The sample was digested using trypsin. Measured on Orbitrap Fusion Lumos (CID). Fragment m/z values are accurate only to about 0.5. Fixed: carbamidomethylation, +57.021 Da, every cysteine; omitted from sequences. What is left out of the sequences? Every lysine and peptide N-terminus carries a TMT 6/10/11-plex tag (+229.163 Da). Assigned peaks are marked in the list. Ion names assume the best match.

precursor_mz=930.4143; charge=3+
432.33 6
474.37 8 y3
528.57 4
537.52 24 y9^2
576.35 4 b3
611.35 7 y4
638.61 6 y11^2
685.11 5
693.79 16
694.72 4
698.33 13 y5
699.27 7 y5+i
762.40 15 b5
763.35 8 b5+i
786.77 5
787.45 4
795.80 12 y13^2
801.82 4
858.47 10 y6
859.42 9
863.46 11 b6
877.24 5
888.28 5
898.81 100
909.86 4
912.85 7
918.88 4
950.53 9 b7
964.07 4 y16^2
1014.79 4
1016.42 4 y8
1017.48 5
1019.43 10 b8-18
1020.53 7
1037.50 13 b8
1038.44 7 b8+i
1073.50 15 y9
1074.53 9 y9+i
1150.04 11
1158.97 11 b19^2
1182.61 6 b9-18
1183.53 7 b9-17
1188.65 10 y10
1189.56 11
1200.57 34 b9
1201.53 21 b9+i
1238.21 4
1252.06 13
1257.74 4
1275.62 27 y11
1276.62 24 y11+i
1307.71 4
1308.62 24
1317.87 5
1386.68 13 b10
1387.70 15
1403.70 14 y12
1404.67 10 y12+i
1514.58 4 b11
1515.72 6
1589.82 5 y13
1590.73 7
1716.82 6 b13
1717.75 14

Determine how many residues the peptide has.
The peptide is 22 residues long.

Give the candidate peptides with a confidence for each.
MTNGETSSYWQSDGSACSHWIR, probability 0.99

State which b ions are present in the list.
b3, b5, b6, b7, b8, b9, b10, b11, b13 and b19.

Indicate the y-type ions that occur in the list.
y3, y4, y5, y6, y8, y9, y10, y11, y12, y13 and y16.

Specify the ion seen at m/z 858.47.
The identity of the m/z 858.47 peak is y6: the last 6 residues (CSHWIR), charge 1+.

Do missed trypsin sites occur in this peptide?
Count: 0.